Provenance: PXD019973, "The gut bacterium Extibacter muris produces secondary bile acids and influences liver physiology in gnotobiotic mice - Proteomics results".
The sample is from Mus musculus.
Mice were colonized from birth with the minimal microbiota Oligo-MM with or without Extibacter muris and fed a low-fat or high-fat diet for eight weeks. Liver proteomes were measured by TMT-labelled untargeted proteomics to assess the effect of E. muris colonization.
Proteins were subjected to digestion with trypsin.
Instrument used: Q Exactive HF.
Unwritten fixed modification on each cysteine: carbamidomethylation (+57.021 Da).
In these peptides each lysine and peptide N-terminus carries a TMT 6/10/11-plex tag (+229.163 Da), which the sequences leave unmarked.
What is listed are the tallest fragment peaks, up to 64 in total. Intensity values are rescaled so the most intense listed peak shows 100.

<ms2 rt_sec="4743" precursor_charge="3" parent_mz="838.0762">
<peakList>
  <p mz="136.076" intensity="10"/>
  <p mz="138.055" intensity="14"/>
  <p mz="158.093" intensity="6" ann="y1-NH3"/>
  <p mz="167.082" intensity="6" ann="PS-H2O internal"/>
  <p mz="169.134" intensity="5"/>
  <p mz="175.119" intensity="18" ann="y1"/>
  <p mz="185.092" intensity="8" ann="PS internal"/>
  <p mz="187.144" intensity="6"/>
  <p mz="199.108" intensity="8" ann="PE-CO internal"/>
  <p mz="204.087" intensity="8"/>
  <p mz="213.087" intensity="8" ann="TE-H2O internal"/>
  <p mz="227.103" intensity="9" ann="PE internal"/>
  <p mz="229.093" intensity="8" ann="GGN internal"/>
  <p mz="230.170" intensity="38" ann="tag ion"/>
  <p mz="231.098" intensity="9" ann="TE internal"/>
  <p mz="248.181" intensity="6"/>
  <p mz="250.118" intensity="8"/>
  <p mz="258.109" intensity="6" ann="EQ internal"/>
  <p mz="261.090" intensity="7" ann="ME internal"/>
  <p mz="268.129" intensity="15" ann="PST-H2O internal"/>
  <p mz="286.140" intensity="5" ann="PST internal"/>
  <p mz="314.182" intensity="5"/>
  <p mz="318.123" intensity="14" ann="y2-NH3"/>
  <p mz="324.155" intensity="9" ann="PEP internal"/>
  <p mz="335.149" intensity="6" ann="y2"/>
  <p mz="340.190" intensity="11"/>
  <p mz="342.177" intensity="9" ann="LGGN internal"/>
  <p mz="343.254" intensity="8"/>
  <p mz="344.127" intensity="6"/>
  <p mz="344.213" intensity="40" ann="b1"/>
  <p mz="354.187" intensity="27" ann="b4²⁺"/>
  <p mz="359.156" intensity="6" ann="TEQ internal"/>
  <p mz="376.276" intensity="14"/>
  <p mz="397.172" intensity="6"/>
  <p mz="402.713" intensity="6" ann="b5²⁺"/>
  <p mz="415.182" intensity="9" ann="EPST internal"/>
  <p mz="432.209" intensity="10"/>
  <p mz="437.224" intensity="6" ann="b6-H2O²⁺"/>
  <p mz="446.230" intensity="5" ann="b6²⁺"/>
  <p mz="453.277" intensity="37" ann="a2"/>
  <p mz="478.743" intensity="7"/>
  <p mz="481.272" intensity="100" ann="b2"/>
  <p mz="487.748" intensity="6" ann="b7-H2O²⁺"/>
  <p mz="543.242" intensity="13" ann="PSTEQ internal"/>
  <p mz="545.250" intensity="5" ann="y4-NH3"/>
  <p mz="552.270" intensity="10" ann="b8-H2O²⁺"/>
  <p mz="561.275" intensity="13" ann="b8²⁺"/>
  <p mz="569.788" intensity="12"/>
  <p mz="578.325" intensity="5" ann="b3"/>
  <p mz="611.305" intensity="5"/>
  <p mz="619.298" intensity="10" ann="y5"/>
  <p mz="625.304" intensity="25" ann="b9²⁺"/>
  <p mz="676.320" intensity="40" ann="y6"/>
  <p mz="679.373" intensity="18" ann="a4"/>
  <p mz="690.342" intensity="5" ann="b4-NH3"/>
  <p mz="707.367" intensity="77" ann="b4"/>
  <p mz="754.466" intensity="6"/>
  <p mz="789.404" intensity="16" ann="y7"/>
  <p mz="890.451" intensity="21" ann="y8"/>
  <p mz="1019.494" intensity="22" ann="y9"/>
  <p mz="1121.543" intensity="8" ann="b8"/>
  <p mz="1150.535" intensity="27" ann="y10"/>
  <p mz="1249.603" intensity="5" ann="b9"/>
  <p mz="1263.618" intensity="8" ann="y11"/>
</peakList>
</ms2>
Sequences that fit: {"NHPEPSTEQIMETLGGNLCR": 0.99}
Elemental formula: C101[13C]4H171N30[15N]O36S2
Mass error: +0.7 ppm
Explained intensity: 84%
Cleavages seen: 16 of 19
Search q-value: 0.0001
Organism: Mus musculus
Residues the ladder does not order: T7-E8, G16-L18